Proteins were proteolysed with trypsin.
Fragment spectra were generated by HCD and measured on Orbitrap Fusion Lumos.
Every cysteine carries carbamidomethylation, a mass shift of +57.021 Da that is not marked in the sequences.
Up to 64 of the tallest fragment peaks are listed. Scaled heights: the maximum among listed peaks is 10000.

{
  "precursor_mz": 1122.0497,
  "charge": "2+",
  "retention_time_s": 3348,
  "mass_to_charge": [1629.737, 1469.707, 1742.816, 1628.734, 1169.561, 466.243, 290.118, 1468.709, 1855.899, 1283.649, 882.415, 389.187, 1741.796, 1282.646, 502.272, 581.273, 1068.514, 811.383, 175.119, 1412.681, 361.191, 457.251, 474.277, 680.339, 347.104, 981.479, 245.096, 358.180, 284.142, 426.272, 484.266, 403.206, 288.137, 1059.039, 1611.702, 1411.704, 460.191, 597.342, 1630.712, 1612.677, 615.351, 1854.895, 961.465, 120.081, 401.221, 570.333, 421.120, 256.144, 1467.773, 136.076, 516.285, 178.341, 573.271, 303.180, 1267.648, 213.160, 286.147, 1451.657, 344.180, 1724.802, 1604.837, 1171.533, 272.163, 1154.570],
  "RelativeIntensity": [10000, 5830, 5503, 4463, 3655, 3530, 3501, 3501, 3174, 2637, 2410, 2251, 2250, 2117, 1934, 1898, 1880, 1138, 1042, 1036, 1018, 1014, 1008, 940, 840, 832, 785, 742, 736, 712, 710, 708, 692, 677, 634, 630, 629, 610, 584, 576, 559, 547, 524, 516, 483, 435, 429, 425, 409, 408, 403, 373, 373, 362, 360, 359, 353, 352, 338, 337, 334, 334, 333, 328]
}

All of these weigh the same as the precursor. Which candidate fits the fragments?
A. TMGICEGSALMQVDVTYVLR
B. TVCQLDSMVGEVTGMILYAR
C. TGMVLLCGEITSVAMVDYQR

Candidate C: TGMVLLCGEITSVAMVDYQR.

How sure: 99%
Peak identities:
| m/z | ion |
|---|---|
| 136.076 | imm(Y) |
| 175.119 | y1+ |
| 213.160 | int VL |
| 286.147 | y2-NH3+ |
| 288.137 | int GMV |
| 290.118 | b3+ |
| 303.180 | y2+ |
| 344.180 | int EIT |
| 347.104 | int CGE |
| 361.191 | a4+ |
| 389.187 | b4+ |
| 401.221 | int GMVL |
| 466.243 | y3+ |
| 474.277 | a5+ |
| 484.266 | b5-H2O+ |
| 502.272 | b5+ |
| 581.273 | y4+ |
| 597.342 | b6-H2O+ |
| 615.351 | b6+ |
| 680.339 | y5+ |
| 811.383 | y6+ |
| 882.415 | y7+ |
| 961.465 | b9+ |
| 981.479 | y8+ |
| 1068.514 | y9+ |
| 1169.561 | y10+ |
| 1282.646 | y11+ |
| 1283.649 | y11+ isotope |
| 1411.704 | y12+ |
| 1451.657 | y13-NH3+ |
| 1468.709 | y13+ |
| 1469.707 | y13+ isotope |
| 1611.702 | y14-NH3+ |
| 1628.734 | y14+ |
| 1724.802 | y15-NH3+ |
| 1741.796 | y15+ |
| 1854.895 | y16+ |